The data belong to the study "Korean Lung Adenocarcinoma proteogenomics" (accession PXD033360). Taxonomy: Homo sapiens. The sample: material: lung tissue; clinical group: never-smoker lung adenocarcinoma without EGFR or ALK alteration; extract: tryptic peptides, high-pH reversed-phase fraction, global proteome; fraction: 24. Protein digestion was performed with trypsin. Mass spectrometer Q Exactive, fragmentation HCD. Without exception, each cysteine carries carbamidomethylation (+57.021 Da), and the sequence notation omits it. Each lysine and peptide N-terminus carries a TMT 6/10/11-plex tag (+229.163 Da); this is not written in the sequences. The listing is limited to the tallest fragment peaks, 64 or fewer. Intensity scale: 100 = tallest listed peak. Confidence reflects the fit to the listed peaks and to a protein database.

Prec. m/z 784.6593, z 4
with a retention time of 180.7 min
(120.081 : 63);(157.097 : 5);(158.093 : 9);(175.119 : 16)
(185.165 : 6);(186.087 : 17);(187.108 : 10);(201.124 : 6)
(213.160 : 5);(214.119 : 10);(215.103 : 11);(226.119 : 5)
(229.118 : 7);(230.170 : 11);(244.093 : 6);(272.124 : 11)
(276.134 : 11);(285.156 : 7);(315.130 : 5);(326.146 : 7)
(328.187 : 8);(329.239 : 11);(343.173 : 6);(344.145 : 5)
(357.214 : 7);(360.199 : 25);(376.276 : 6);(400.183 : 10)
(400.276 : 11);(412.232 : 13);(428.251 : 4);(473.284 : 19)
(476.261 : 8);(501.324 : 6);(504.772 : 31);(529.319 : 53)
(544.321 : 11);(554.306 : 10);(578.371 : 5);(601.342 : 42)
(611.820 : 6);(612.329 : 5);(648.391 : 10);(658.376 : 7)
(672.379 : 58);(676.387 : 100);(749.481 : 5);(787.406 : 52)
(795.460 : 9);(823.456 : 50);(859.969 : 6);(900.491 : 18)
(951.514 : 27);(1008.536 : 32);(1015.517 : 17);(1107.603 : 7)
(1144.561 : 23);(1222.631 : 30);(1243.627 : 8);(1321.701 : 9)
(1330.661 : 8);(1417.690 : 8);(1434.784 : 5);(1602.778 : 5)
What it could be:
1. VAEFFQGVDVIVNASSVEDIDAGAIGQR (99%)
Formula: C135[13C]4H220N35[15N]O46 | Monoisotopic mass: 3134.6087 Da | Share of listed intensity explained: 88% | Bonds covered: 25 of 27 | Protein: Drebrin (DBN1, Q16643) | Position in protein: 105-132 | Taxon: Homo sapiens
Annotated peaks: 120.08: F immonium, 157.10: internal GV, 158.09: y1-NH3, 175.12: y1, 185.17: internal VI-CO, 186.09: internal QG, 187.11: internal SV, 201.12: internal VE-CO, 213.16: internal VI, 214.12: internal VN, 215.10: internal VD, 229.12: internal VE, 230.17: intact tag, 244.09: internal DAG, 272.12: internal GVD, 276.13: internal FQ, 285.16: internal QGV, 315.13: internal DAGA, 328.19: internal DVI, 329.24: b1, 343.17: y3-NH3, 344.15: internal VED, 360.20: y3, 400.18: internal QGVD, 400.28: b2, 473.28: y4, 501.32: a3, 529.32: b3, 544.32: y5, 601.34: y6, 648.39: a4, 658.38: b4-H2O, 672.38: y7, 676.39: b4, 787.41: y8, 795.46: a5, 823.46: b5, 900.49: y9, 951.51: b6, 1008.54: b7, 1015.52: y10, 1107.60: b8, 1144.56: y11, 1222.63: b9, 1243.63: y12, 1321.70: b10, 1330.66: y13, 1417.69: y14, 1434.78: b11, 1602.78: y16